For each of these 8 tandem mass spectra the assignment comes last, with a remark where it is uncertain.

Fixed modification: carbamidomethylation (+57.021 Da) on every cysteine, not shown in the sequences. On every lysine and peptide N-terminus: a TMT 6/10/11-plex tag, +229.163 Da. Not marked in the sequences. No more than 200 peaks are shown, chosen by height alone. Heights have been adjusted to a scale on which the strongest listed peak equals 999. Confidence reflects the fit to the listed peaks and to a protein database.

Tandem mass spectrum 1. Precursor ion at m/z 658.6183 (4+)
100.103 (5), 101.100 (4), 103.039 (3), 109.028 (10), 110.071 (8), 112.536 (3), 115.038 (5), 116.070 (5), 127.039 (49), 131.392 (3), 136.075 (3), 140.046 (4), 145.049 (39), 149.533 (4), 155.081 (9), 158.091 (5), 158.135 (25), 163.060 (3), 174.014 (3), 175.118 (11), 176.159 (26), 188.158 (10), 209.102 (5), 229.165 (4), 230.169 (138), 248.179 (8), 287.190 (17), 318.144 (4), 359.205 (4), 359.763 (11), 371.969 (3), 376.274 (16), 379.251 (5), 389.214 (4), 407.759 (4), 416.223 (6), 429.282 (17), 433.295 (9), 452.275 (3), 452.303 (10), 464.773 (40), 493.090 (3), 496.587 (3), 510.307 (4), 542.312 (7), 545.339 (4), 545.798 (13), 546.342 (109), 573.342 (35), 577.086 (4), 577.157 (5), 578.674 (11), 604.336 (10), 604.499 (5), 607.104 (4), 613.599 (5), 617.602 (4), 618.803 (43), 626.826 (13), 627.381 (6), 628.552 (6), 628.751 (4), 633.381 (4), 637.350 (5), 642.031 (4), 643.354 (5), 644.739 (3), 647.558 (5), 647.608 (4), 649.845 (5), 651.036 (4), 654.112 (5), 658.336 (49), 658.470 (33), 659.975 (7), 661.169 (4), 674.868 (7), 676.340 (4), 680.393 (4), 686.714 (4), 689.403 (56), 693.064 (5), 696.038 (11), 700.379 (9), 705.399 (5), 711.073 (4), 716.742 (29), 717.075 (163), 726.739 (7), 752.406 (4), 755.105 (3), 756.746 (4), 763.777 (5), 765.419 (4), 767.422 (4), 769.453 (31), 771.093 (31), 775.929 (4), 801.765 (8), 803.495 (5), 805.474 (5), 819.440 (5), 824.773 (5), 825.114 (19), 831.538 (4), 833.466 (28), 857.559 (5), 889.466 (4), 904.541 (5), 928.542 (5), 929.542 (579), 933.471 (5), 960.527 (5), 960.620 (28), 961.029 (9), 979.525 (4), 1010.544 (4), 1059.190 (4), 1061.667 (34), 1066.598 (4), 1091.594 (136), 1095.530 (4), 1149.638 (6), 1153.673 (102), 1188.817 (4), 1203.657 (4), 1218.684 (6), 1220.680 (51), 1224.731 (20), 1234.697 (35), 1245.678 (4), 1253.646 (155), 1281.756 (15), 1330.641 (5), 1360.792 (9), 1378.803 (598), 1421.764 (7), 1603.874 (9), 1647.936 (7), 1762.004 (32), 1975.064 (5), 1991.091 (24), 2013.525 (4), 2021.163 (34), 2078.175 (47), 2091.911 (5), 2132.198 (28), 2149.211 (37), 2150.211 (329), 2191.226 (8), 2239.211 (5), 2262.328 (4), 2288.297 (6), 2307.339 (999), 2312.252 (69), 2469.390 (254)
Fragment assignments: no assignments
Match: unknown

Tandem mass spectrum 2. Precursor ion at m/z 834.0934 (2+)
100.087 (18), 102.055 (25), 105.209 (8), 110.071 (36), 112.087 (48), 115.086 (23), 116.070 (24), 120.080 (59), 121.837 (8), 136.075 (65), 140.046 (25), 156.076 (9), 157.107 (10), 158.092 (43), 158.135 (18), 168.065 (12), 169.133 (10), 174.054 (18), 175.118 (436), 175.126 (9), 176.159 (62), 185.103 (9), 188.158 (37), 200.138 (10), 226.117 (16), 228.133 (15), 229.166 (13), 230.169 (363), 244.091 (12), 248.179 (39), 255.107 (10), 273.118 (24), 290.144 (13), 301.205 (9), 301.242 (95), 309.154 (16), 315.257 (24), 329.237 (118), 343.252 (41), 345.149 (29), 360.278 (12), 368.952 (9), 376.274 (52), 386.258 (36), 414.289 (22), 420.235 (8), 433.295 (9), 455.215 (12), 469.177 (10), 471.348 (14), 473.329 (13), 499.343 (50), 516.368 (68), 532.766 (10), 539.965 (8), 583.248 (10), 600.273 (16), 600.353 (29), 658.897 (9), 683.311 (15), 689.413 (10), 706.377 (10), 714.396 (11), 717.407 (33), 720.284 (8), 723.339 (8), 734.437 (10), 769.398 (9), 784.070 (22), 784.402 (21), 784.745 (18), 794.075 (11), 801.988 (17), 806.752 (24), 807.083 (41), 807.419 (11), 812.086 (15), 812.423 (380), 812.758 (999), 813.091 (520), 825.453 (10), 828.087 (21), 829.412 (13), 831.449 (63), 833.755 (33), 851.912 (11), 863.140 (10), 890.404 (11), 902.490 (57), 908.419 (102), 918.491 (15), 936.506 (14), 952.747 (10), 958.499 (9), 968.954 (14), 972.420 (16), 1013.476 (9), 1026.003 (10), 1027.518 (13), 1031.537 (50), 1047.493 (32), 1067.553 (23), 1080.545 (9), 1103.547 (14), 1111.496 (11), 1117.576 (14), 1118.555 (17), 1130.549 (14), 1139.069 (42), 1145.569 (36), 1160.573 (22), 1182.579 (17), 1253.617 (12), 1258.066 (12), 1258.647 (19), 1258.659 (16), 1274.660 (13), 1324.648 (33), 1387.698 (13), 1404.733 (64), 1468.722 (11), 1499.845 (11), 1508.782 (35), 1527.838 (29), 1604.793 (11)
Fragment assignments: no assignments
Match: unidentified

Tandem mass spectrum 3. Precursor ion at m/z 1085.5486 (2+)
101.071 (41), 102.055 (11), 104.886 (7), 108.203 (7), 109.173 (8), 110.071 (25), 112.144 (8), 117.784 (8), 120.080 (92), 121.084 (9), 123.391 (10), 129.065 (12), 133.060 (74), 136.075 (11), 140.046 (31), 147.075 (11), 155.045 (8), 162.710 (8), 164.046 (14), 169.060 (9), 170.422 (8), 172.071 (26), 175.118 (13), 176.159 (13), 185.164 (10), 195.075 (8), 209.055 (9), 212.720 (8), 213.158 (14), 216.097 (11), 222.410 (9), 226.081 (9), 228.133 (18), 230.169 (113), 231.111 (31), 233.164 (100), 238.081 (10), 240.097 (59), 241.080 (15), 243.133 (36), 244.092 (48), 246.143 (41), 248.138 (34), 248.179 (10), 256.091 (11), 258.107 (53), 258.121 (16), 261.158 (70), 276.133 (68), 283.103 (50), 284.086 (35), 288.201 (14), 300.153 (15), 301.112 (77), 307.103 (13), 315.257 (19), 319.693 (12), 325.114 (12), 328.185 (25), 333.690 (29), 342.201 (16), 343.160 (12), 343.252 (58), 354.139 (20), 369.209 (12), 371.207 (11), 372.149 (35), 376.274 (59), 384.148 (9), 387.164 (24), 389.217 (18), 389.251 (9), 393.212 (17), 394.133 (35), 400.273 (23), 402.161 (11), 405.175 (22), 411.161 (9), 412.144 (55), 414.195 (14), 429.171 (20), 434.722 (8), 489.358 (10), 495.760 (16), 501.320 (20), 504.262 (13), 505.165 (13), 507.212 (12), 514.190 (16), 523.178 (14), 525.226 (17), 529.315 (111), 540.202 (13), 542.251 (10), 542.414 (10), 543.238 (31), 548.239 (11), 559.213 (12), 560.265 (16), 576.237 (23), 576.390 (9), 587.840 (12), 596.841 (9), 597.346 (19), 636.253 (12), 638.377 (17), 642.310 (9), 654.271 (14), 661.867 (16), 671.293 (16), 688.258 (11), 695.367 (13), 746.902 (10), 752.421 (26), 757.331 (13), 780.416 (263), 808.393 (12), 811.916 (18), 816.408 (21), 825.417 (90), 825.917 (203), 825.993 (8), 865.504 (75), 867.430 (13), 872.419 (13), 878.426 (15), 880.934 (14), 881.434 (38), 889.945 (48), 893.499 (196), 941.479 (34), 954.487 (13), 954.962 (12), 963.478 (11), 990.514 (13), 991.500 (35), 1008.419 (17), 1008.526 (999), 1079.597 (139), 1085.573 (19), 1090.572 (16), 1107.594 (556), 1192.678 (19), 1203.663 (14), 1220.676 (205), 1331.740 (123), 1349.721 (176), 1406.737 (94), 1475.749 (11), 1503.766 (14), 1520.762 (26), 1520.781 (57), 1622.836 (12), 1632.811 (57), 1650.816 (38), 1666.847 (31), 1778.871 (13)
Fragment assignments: no assignments
Match: no peptide assigned

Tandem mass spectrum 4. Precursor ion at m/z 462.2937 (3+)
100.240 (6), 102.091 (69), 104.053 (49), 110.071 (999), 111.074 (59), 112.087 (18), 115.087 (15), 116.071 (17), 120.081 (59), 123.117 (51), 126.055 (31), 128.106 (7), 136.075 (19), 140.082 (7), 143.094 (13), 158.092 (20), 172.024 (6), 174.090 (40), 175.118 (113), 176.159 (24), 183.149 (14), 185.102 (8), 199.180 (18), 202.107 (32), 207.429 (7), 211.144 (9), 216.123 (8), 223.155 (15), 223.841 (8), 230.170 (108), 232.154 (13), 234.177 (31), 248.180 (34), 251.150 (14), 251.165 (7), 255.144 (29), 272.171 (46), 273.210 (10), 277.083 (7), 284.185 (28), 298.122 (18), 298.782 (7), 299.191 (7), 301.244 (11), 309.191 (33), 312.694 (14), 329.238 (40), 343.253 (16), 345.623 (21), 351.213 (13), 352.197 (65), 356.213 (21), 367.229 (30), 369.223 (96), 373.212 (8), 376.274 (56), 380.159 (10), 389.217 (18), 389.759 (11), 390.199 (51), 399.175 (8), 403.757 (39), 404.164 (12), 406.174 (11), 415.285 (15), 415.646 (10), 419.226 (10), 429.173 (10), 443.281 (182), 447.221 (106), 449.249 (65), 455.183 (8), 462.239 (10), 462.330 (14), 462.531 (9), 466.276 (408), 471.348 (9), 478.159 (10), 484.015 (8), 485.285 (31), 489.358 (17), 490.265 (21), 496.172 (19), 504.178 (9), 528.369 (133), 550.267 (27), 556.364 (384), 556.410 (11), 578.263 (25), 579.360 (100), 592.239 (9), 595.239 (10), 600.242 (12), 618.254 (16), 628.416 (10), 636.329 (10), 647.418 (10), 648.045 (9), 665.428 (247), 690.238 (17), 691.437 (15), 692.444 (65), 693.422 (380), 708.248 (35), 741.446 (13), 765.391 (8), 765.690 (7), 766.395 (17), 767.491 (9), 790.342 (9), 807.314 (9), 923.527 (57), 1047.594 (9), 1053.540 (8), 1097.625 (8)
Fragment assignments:
110.071: imm(H)
466.276: y(4)
556.364: b(3)
693.422: b(4)
665.428: a(4)
443.281: b(2)
528.369: a(3)
175.118: y(1)
230.170: tag ion
579.360: y(5)
369.223: y(3)
449.249: y(4)-NH3
352.197: y(3)-NH3
692.444: y(6)
111.074: imm(H)+i
272.171: y(2)
329.238: b(1)
403.757: b(5)²⁺
255.144: y(2)-NH3
158.092: y(1)-NH3
112.087: imm(R-NH3)
223.155: int LH-CO
415.285: a(2)
251.150: int LH
183.149: int LP-CO
351.213: y(3)-H2O
301.244: a(1)
211.144: int LP
Match: VNLHLLPPPR
Chance of being right: 0.99
Molecular formula: C62[13C]4H110N17[15N]O14 | Error: +2.8 ppm | Protein: Nucleoside diphosphate kinase-like domain-containing protein (NEMVEDRAFT_v1g220197, A7T003) | Protein positions: 1434-1443 | Order not fixed by the main ion series: none

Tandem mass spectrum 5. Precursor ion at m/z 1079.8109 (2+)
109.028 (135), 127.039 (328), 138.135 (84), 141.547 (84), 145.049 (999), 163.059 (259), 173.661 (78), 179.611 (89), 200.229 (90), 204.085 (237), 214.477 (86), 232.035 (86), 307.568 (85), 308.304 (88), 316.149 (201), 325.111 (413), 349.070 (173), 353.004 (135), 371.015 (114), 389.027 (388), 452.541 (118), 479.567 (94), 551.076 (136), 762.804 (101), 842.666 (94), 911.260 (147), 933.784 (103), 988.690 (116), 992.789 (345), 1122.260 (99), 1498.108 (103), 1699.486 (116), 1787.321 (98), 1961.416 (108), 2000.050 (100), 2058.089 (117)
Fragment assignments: no assignments
Match: unknown

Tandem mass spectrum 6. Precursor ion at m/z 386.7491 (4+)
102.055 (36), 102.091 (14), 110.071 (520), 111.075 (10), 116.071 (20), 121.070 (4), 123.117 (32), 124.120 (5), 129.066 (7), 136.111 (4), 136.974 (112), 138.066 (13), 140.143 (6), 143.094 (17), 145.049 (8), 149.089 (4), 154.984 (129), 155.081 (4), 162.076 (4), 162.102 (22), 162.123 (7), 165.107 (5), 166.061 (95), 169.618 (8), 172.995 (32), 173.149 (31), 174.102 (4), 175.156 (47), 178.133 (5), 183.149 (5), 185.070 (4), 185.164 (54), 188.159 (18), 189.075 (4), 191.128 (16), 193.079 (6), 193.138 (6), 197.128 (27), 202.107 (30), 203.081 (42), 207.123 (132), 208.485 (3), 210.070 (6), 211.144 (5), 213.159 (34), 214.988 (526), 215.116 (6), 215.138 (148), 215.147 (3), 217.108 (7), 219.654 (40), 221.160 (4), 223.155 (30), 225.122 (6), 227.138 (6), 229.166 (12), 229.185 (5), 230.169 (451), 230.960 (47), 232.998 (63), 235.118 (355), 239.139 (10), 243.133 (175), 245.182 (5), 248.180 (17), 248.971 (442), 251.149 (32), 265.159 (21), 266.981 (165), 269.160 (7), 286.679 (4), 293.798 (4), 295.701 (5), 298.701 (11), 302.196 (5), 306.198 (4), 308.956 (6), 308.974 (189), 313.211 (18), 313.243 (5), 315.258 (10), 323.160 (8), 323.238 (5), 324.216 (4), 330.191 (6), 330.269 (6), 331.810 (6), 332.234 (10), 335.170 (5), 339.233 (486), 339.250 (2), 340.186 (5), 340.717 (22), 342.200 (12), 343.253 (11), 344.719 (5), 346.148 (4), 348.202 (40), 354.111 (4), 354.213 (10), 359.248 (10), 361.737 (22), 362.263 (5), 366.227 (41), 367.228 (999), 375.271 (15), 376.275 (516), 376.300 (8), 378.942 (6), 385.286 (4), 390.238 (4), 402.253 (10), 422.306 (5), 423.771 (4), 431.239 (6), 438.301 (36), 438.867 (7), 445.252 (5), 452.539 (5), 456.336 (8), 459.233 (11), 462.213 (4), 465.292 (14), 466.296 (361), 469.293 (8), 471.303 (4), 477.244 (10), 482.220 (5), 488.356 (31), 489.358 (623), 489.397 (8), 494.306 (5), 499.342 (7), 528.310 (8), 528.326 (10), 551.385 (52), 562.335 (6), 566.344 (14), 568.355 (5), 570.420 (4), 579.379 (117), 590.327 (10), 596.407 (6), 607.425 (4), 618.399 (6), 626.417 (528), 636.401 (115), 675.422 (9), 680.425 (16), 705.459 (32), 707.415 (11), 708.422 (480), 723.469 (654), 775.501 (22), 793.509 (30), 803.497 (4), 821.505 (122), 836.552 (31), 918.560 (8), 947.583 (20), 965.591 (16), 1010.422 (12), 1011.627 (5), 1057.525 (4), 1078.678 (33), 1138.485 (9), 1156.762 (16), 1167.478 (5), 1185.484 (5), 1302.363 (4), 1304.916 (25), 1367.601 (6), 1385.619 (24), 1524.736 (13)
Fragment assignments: no assignments
Match: no confident match

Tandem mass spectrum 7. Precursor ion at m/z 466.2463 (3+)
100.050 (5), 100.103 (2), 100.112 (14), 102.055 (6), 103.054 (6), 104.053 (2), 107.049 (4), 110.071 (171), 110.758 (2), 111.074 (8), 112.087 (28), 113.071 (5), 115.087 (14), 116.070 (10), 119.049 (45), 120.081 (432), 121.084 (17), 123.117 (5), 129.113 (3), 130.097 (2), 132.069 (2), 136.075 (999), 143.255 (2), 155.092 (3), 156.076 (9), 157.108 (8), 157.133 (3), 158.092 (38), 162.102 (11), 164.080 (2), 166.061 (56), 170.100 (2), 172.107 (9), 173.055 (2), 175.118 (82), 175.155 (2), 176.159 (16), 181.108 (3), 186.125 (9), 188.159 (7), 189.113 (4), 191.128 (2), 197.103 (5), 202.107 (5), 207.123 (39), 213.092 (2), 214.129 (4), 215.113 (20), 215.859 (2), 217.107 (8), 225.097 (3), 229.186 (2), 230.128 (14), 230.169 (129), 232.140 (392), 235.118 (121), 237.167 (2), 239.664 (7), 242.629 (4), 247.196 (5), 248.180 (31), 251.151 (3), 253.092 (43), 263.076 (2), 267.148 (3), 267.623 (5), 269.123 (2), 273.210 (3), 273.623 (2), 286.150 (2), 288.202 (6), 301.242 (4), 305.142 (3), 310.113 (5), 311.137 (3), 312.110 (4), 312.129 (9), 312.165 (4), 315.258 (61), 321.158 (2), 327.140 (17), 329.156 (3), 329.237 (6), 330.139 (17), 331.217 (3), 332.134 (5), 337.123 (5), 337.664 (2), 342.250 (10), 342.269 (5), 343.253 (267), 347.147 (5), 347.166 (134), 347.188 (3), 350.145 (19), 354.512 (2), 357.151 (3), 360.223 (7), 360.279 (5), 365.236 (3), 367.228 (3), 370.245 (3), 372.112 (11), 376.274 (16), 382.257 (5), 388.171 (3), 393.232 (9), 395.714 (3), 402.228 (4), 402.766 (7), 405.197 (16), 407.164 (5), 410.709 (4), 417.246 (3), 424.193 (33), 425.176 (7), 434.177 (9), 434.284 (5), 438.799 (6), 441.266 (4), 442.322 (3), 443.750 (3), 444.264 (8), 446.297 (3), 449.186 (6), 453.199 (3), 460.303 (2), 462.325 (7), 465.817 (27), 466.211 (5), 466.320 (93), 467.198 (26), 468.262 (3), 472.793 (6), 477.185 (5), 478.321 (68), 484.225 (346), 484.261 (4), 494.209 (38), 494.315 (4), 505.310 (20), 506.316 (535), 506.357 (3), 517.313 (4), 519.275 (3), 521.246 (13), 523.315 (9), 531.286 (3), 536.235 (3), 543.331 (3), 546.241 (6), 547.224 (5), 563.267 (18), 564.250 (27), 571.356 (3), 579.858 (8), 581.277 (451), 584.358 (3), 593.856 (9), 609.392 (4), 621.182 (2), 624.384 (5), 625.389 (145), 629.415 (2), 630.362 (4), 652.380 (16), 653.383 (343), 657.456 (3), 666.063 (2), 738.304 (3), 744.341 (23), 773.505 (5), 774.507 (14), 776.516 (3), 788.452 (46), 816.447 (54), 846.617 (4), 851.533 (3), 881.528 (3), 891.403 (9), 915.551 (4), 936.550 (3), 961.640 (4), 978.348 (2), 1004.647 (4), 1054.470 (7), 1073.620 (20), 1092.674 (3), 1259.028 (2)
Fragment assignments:
136.075: imm(Y)
506.316: b(2)
581.277: y(5)
120.081: imm(F)
232.140: y(2)
484.225: y(4)
653.383: b(3)
343.253: b(1)
110.071: imm(H)
625.389: a(3)
347.166: y(3)
230.169: tag ion
235.118: int PH
175.118: y(1)
478.321: a(2)
315.258: a(1)
816.447: b(4)
788.452: a(4)
253.092: int HD
207.123: int PH-CO
158.092: y(1)-NH3
112.087: imm(R-NH3)
564.250: y(5)-NH3
744.341: y(6)
215.113: y(2)-NH3
350.145: int PHD
563.267: y(5)-H2O
330.139: y(3)-NH3
121.084: imm(F)+i
891.403: y(7)
111.074: imm(H)+i
157.108: y(1)-H2O
1054.470: y(8)
310.113: int HDG
407.164: int PHDG
466.211: y(4)-H2O
214.129: y(2)-H2O
329.156: y(3)-H2O
129.113: imm(R)
311.137: int YF
225.097: int HD-CO
173.055: int DG
Match: LYFYPHDGR
Chance of being right: 0.99
Molecular formula: C64[13C]4H94N15[15N]O16 | Error: +2.3 ppm | Protein: F5/8 type C domain-containing protein (NEMVEDRAFT_v1g105429, A7S5M9) | Protein positions: 505-513 | Order not fixed by the main ion series: none

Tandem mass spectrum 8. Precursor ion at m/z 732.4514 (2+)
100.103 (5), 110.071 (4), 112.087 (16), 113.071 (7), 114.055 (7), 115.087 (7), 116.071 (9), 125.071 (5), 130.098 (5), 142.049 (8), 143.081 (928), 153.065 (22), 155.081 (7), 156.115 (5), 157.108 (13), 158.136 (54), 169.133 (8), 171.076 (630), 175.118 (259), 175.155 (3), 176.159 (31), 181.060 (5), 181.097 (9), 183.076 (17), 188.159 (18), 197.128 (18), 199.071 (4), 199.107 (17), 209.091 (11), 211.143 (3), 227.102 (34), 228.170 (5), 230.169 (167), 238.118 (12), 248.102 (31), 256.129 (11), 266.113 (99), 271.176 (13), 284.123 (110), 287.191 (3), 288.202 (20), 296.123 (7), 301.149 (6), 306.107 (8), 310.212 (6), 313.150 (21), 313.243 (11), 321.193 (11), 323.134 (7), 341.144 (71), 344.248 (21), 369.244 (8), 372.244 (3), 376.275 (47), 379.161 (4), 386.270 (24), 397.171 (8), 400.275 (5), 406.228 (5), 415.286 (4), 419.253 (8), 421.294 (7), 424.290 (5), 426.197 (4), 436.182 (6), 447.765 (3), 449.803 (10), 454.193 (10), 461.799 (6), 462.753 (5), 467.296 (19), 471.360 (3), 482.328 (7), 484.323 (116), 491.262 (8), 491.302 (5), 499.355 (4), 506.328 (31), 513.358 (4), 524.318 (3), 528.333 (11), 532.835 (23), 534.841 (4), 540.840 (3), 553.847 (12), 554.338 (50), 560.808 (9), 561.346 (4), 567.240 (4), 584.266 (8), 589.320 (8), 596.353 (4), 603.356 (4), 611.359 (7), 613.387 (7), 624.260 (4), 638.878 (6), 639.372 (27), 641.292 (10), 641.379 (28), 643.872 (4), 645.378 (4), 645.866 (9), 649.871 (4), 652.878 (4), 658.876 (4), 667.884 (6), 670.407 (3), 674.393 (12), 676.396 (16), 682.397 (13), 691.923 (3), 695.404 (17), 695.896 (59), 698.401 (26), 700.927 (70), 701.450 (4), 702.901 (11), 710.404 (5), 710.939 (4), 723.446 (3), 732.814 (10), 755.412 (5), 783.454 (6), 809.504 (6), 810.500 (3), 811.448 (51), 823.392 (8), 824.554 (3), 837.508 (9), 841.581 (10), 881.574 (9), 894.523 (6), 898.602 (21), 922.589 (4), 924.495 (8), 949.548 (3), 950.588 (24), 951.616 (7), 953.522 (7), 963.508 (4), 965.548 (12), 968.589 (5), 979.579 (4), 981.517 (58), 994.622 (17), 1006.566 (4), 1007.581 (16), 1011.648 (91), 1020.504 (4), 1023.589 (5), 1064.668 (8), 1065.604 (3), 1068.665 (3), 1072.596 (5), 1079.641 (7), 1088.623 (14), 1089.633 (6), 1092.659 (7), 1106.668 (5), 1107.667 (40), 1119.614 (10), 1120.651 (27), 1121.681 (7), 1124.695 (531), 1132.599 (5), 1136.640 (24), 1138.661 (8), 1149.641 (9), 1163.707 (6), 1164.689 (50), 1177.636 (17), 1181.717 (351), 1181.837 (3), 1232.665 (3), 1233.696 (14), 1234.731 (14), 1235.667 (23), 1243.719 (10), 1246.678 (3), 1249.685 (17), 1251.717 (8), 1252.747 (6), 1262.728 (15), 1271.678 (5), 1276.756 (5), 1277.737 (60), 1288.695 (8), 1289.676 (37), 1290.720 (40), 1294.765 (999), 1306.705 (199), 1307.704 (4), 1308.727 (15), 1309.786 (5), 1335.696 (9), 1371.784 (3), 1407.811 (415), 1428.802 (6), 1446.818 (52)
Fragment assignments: no assignments
Match: not identified

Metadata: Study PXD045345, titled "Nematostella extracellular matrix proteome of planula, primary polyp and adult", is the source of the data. The sample originates from Nematostella vectensis. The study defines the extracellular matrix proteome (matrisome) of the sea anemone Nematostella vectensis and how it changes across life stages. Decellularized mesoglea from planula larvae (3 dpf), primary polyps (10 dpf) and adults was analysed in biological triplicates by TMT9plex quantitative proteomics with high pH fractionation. Peptides were produced with trypsin as the protease. Tandem mass spectra were obtained on Q Exactive.